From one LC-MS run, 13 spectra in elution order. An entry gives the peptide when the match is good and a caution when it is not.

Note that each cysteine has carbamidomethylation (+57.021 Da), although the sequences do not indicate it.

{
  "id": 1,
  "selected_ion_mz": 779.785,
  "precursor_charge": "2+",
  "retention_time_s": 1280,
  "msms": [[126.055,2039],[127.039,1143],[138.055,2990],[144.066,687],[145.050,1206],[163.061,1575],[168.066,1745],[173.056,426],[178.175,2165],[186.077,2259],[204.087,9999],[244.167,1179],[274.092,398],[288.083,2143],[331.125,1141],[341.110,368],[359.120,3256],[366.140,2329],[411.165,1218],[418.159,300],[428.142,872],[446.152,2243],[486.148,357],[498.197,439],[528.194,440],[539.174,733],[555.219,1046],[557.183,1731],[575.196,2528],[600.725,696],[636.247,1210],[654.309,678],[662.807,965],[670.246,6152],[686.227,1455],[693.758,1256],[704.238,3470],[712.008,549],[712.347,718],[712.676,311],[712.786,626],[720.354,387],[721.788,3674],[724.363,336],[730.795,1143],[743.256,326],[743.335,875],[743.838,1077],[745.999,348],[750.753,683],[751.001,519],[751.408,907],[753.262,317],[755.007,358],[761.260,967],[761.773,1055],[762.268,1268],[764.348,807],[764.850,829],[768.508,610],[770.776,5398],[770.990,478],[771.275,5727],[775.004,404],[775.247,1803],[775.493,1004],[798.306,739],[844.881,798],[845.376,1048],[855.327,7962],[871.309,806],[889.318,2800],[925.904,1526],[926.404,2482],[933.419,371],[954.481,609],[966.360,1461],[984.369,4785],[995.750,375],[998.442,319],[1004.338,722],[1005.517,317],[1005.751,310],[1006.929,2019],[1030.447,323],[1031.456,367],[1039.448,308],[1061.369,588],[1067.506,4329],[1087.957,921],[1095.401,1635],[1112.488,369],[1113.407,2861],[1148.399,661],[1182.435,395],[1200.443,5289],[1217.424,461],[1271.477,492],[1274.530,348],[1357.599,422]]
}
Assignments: -
Top hit: no confident match
Precursor neutral mass: 1557.555 Da

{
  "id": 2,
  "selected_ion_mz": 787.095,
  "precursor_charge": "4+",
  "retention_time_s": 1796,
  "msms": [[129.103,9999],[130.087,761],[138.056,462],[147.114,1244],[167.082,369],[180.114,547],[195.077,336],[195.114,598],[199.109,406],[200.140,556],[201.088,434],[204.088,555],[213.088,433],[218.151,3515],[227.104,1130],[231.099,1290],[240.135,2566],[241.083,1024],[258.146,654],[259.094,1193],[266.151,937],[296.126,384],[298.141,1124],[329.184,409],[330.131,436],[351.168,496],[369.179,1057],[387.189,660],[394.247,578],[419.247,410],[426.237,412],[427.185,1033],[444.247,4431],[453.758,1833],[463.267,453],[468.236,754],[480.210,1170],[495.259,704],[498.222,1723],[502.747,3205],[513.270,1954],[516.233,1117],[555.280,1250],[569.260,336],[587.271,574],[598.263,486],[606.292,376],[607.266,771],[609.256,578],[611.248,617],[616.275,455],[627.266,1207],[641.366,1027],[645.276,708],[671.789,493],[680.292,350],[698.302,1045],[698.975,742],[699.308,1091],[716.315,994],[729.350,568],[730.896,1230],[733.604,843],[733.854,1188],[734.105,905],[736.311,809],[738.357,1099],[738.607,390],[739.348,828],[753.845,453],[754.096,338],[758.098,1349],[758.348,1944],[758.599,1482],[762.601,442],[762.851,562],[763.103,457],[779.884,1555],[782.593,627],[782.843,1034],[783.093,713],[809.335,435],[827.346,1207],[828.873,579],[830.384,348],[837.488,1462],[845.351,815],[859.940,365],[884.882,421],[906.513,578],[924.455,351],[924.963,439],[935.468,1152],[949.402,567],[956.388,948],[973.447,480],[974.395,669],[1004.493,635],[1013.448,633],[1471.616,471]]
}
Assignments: -
Top hit: no confident match
Precursor neutral mass: 3144.351 Da

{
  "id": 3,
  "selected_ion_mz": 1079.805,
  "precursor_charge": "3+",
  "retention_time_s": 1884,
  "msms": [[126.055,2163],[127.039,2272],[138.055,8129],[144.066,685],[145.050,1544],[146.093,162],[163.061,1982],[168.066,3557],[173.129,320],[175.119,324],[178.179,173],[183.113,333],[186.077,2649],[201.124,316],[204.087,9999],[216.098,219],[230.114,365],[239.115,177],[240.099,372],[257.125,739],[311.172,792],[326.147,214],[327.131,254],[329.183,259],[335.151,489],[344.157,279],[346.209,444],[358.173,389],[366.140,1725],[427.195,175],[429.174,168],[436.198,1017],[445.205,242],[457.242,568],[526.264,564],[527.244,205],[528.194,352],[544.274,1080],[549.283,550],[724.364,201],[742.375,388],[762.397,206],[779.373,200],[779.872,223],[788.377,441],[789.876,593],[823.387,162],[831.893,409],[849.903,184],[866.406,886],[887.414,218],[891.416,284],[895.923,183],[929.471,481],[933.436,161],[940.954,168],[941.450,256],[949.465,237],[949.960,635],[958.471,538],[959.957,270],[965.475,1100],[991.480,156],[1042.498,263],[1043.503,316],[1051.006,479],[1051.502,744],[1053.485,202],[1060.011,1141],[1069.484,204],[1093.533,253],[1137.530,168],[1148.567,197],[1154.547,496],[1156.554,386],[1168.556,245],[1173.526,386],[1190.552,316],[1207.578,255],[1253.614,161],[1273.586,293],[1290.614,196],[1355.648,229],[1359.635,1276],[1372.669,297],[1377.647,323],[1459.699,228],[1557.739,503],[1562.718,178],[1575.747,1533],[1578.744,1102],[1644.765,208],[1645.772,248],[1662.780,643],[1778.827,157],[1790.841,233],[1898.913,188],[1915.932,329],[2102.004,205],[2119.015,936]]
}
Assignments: -
Top hit: unassigned
Precursor neutral mass: 3236.393 Da

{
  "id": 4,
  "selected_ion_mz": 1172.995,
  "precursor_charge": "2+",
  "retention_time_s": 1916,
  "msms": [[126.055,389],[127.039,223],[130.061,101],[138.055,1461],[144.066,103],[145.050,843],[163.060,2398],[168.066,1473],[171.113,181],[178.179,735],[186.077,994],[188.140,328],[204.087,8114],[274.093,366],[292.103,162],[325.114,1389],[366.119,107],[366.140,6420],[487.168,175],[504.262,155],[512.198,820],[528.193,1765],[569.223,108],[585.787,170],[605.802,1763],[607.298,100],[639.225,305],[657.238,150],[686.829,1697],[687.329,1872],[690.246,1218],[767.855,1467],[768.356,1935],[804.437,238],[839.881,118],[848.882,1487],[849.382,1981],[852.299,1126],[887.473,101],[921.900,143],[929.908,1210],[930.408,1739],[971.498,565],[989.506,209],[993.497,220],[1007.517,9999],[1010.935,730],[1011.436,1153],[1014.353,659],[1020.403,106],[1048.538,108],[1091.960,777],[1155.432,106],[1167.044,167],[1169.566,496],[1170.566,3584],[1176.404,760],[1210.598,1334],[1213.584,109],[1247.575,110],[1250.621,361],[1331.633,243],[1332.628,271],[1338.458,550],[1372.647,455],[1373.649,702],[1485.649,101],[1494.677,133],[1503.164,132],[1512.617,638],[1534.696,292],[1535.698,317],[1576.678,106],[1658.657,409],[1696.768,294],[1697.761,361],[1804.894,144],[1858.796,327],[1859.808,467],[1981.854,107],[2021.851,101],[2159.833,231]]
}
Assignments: -
Top hit: no peptide assigned
Precursor neutral mass: 2343.975 Da

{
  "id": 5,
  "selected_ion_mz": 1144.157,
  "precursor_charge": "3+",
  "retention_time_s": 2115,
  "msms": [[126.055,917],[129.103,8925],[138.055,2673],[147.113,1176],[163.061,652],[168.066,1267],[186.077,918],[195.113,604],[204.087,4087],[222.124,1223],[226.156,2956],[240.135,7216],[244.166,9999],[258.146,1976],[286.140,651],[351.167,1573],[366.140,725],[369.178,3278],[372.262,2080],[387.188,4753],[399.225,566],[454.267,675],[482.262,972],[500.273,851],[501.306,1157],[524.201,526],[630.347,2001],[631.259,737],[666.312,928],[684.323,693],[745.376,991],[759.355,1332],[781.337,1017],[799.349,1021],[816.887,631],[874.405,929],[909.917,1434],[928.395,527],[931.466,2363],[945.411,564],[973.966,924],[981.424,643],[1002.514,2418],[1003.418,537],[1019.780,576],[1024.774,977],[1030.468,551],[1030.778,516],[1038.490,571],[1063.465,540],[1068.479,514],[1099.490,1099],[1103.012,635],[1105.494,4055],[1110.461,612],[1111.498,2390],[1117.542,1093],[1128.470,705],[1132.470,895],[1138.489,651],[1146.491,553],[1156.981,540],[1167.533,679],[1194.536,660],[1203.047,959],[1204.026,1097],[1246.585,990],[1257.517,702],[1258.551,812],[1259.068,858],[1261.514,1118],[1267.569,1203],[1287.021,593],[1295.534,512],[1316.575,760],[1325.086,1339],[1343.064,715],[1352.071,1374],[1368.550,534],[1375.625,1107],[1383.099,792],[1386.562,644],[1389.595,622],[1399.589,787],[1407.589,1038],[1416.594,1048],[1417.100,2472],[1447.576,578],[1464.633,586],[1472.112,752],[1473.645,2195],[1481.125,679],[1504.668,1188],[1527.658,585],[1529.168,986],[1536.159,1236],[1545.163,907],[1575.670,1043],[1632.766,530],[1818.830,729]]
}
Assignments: y1-H2O (129.103) | y1 (147.113) | y2-H2O (226.156) | y2 (244.166) | y27^3 (1019.780) | b10 (1099.490) | precursor-NH3^3 (1138.489) | b13 (1464.633) | y27^2 (1529.168)
Top hit: (+42.01)-MAEVPELASEM(+15.99)M(+15.99)AYYSGNEDDLFFEADGPK
Est. probability: 30%
Lower-ranked matches: LLCQEETPEATEDERDEERGGMEAMESCK as its M+1 isotope (prob. 15%); other (prob. 55%)
Precursor neutral mass: 3429.449 Da

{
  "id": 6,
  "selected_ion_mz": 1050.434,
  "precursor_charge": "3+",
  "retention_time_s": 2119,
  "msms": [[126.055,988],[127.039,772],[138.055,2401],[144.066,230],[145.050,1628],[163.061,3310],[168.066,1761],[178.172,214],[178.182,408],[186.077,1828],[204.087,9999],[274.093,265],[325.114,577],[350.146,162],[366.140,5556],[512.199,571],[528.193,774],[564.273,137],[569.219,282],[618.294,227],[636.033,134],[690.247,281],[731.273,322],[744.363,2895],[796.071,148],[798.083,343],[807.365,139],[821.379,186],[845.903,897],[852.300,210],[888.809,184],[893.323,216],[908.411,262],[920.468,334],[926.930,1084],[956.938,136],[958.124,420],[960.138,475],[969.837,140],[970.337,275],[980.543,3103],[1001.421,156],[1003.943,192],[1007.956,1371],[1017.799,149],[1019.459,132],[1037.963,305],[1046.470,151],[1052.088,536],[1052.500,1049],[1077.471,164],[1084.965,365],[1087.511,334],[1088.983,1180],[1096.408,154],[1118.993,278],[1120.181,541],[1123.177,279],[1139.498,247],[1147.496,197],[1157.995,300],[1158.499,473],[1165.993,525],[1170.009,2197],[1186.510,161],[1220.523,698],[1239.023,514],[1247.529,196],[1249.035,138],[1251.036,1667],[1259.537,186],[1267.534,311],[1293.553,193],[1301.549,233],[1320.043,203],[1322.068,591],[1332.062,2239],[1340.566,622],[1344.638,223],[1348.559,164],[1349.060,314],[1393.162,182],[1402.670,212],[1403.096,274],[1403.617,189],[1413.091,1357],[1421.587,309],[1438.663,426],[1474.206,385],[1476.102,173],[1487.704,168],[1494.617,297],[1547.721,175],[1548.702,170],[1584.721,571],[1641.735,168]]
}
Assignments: -
Top hit: unidentified
Precursor neutral mass: 3148.280 Da

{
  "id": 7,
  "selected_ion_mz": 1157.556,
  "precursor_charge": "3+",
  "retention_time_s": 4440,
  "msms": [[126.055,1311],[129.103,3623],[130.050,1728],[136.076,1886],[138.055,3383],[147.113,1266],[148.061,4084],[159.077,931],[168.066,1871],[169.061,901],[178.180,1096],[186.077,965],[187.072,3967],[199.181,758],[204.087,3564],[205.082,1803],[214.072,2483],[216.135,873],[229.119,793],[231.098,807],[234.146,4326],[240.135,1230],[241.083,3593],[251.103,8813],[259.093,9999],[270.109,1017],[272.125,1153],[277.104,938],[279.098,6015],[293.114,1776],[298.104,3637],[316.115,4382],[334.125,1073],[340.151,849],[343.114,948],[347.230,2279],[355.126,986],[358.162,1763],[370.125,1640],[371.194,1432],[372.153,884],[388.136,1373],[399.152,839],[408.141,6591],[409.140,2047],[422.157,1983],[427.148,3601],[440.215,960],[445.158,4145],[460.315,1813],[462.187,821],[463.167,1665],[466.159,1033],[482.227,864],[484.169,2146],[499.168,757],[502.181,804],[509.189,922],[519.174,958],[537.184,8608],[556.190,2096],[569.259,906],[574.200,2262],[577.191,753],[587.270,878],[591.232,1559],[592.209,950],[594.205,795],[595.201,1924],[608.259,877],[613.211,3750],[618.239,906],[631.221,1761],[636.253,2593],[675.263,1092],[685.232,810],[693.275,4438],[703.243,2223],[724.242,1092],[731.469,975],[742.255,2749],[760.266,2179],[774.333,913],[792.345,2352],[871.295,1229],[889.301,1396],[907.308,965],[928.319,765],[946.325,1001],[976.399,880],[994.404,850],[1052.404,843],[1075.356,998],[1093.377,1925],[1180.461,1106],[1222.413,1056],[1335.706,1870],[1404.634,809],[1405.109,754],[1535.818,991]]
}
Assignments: a2 (231.098) | b2-H2O (241.083) | b2 (259.093) | b3-H2O (298.104) | b3 (316.115) | internal-EEV-H2O (340.151) | internal-EEV (358.162) | b4-H2O (427.148) | b4 (445.158) | b5-H2O (556.190) | b5 (574.200) | b6-H2O (613.211) | b6 (631.221) | b7-H2O (742.255) | b7 (760.266) | b8-H2O (871.295) | b8 (889.301)
Top hit: EEGEEGEEVGLQPRAGKVPPEEGHQSGPEEQR
Est. probability: 60%
Lower-ranked matches: other (prob. 40%)
Precursor neutral mass: 3469.646 Da

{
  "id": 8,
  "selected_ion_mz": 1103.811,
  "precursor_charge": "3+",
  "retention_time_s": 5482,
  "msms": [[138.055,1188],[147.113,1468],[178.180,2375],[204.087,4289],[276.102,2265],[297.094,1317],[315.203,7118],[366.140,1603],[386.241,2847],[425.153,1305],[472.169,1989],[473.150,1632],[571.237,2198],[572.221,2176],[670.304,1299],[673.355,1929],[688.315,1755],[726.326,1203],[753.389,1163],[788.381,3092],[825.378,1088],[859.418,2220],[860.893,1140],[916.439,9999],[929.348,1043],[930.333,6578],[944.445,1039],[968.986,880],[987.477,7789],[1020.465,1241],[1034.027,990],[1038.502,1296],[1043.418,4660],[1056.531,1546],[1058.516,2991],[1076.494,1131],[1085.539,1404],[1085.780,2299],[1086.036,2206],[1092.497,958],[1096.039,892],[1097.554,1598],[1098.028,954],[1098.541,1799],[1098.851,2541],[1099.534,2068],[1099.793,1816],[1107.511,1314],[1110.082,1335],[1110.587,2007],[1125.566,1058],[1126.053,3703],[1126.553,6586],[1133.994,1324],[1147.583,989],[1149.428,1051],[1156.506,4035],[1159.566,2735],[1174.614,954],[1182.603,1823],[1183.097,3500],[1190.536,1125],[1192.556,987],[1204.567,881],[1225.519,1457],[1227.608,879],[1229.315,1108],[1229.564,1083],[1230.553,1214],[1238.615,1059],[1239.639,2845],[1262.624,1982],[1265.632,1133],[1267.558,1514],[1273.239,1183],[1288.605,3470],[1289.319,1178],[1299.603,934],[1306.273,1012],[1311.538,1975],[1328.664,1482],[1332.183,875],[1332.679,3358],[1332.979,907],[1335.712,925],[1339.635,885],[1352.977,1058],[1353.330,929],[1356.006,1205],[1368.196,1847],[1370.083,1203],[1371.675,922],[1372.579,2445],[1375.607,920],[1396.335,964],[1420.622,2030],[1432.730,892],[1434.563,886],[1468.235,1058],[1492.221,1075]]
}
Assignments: y1 (147.113) | b6-H2O (670.304) | b6 (688.315) | b9 (1076.494) | y9 (1225.519) | y20^2 (1311.538) | y10 (1372.579)
Top hit: ELDQTTPQYMENMEQVFEQCQQFEEK
Est. probability: 60%
Lower-ranked matches: other (prob. 40%)
Precursor neutral mass: 3308.411 Da

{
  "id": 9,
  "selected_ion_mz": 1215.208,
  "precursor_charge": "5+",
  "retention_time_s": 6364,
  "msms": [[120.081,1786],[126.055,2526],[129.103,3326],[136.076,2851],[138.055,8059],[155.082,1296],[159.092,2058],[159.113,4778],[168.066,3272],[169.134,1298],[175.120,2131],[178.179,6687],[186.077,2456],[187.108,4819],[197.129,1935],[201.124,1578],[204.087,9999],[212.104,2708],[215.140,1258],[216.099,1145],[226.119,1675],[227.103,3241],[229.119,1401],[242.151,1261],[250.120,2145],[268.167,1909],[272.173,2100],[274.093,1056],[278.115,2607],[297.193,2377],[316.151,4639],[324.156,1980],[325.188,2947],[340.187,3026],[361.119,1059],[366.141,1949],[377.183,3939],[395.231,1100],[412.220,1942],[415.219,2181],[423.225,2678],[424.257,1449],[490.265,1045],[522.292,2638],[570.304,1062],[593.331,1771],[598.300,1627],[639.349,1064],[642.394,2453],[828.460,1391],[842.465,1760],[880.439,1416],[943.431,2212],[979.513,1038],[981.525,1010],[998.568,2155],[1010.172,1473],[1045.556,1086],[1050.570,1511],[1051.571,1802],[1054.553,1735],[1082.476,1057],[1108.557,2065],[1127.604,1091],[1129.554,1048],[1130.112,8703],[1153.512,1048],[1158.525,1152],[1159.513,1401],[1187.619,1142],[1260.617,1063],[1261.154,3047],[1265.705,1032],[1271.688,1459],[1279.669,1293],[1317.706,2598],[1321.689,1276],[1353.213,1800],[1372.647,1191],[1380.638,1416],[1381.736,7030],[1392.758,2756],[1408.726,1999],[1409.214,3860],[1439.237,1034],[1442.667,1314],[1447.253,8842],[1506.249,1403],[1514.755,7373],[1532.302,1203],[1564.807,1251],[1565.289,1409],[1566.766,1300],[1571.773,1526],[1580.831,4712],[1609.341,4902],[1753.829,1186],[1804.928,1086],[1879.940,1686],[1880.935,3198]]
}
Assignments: -
Top hit: unknown
Precursor neutral mass: 6071.004 Da

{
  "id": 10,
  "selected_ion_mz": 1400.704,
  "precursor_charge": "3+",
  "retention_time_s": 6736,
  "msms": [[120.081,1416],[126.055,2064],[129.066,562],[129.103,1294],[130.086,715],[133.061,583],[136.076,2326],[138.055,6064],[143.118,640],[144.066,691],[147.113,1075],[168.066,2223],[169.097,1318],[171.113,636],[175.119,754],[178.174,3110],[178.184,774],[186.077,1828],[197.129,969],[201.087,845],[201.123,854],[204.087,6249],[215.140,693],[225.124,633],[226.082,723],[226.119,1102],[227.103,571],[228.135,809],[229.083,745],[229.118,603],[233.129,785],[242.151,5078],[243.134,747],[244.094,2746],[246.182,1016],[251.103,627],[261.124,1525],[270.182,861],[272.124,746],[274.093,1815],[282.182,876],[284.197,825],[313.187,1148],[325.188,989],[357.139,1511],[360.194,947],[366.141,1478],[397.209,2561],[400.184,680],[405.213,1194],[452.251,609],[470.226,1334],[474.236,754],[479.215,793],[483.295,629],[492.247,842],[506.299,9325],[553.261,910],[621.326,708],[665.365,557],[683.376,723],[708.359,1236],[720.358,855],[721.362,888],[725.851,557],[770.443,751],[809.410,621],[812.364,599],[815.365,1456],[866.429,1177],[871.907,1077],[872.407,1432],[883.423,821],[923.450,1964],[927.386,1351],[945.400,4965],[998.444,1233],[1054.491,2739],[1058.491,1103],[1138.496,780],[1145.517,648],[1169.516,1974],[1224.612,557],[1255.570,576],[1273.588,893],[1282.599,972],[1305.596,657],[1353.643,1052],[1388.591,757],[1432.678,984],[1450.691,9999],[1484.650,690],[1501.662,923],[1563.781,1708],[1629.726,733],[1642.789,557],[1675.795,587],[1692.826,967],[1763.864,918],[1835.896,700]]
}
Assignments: imm. F (120.081) | y1-H2O (129.103) | y1-NH3 (130.086) | imm. Y (136.076) | internal-GI-CO (143.118) | y1 (147.113) | internal-PA (169.097) | internal-GI (171.113) | internal-AE (201.087) | internal-SL (201.123) | internal-EL-CO (215.140) | b2-NH3 (225.124) | internal-LD (229.118) | internal-PY-CO (233.129) | b2 (242.151) | internal-EL (243.134) | y2 (246.182) | internal-YS (251.103) | internal-PY (261.124) | internal-LVG (270.182) | internal-AAE (272.124) | internal-LPA (282.182) | internal-GII (284.197) | internal-IQA (313.187) | internal-PYV (360.194) | internal-PALD (397.209) | internal-QAAE (400.184) | b3 (405.213) | b4-H2O (474.236) | internal-YSLD (479.215) | b4 (492.247) | y4 (506.299) | y5 (621.326) | y6 (708.359) | b6 (720.358) | y14^2 (725.851) | y7 (809.410) | y8 (866.429) | b7 (883.423) | y9 (923.450) | b8 (998.444) | y10 (1054.491) | b9 (1145.517) | y11 (1169.516) | b10-H2O (1255.570) | b10 (1273.588) | y12 (1282.599) | y13 (1353.643) | y14-H2O (1432.678) | y14 (1450.691) | b12-NH3 (1484.650) | b12 (1501.662) | y15 (1563.781) | b13 (1629.726) | y16-NH3 (1675.795) | y16 (1692.826) | y17 (1763.864)
Top hit: LQYSLDYDFQNNQLLVGIIQAAELPALDMGGTSDPYVK
Est. probability: 70%
Lower-ranked matches: IQYSLDYDFQNNQLLVGIIQAAELPALDMGGTSDPYVK (prob. 30%)
Precursor neutral mass: 4199.090 Da

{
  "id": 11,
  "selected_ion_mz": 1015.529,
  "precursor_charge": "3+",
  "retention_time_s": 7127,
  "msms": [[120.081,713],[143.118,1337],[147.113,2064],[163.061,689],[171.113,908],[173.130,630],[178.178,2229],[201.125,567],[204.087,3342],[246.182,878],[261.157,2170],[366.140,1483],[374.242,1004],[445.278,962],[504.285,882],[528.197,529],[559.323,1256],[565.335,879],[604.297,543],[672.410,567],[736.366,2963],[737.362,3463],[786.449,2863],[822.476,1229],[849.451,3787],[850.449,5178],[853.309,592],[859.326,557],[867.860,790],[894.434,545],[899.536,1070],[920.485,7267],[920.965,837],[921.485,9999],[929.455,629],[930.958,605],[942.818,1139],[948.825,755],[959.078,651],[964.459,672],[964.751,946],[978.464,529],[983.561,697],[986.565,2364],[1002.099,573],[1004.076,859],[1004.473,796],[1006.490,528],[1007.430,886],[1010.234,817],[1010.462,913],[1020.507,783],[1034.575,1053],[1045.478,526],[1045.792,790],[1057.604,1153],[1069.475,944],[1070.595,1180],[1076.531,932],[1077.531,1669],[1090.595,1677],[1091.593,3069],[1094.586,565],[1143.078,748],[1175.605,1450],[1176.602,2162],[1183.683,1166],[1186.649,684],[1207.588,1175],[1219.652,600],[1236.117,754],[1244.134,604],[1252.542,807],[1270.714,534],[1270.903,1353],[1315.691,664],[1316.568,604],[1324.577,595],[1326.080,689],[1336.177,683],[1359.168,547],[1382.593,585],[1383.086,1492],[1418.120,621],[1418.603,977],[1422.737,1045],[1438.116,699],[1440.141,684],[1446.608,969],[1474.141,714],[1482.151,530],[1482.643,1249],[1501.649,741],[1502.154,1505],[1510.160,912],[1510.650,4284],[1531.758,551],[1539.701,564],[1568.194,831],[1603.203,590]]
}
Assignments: -
Top hit: no confident match
Precursor neutral mass: 3043.565 Da
A peptide near this m/z would explain some peaks: TVPPAVTGVTFLSGGQSEEEASINLNAINK, 3+, precursor 1015.20. Ions: y1 (147.113) | b2 (201.125) | y2 (261.157) | y3 (374.242) | y4 (445.278) | y5 (559.323) | b6 (565.335) | y7 (786.449) | b9 (822.476) | y8 (899.536) | y9 (986.565) | y10 (1057.604) | b11 (1070.595) | y11 (1186.649) | y12 (1315.691) | y14 (1531.758)

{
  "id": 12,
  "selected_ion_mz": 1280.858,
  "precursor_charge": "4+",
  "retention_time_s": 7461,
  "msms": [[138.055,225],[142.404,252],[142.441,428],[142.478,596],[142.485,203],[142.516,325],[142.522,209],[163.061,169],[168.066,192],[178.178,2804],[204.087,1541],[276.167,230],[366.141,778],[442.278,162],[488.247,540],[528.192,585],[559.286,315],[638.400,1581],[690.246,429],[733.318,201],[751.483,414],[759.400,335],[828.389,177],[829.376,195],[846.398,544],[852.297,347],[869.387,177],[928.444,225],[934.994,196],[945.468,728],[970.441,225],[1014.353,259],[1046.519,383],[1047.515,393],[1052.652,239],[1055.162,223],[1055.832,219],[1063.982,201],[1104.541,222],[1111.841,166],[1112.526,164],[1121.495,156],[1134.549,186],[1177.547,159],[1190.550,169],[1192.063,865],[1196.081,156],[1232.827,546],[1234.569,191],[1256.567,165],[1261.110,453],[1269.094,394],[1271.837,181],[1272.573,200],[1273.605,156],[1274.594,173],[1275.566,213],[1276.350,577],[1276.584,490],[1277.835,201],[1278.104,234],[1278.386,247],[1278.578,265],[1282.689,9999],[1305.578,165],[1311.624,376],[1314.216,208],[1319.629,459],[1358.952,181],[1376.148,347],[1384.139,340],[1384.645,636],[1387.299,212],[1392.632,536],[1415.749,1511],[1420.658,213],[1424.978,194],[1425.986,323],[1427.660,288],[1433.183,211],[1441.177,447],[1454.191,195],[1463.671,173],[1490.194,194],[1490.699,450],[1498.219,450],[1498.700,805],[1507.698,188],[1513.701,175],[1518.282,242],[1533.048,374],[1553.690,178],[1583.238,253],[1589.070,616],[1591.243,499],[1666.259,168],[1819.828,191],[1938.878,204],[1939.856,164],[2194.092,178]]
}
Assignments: -
Top hit: unassigned
Precursor neutral mass: 5119.403 Da

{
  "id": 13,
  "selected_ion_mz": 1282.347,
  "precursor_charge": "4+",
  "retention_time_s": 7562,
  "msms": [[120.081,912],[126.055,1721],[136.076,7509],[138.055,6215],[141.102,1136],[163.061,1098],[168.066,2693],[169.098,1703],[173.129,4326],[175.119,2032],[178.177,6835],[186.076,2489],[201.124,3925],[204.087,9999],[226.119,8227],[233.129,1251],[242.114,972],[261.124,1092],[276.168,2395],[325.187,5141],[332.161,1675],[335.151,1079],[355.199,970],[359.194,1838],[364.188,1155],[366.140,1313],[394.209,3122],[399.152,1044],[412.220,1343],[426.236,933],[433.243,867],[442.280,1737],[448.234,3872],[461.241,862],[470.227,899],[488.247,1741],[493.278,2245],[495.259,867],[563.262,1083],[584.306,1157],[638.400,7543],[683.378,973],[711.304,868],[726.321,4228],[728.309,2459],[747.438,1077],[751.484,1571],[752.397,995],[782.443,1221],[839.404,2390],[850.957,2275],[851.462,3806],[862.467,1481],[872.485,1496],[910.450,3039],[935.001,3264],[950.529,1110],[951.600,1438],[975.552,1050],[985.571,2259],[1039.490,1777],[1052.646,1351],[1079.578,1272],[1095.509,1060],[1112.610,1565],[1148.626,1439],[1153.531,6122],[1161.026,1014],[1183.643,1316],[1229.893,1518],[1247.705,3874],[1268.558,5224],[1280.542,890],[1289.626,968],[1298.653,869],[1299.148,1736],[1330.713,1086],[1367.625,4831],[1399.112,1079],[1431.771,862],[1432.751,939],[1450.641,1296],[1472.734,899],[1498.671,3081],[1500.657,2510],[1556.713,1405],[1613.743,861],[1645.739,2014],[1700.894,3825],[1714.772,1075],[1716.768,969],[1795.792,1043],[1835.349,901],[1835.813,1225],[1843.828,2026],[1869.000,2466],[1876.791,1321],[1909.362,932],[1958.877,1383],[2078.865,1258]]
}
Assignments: -
Top hit: not identified
Precursor neutral mass: 5125.359 Da
A peptide near this m/z would explain some peaks: KGSITSVQAIYVPADDLTDPAPATTFAHLDATTVLSR, 3+, precursor 1281.67. Ions: y1 (175.119) | y7 (747.438) | y8 (862.467) | b9 (872.485) | y9 (975.552) | b10 (985.571) | y10 (1112.610) | b11 (1148.626) | y11 (1183.643) | b12 (1247.705) | y12 (1330.713) | y16 (1700.894)

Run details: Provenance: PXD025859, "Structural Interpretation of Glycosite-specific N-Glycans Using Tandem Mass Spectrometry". The study develops StrucGP, an algorithm for interpreting site-specific N-glycan structures on intact glycopeptides from tandem mass spectra. Intact glycopeptides from mouse brain, Drosophila cells and a mixture of four standard glycoproteins were analysed, using different combinations of desalting and enrichment columns and exoglycosidase digestions (sialidase, fucosidase, hexosaminidase, galactosidase) to validate the structure assignments. Recorded for this sample: organism: Mus musculus; material: brain; treatment: untreated; extract: MAX glycopeptide enrichment. Digestion was done with trypsin. Fragment spectra were generated by HCD and measured on Orbitrap Fusion Lumos.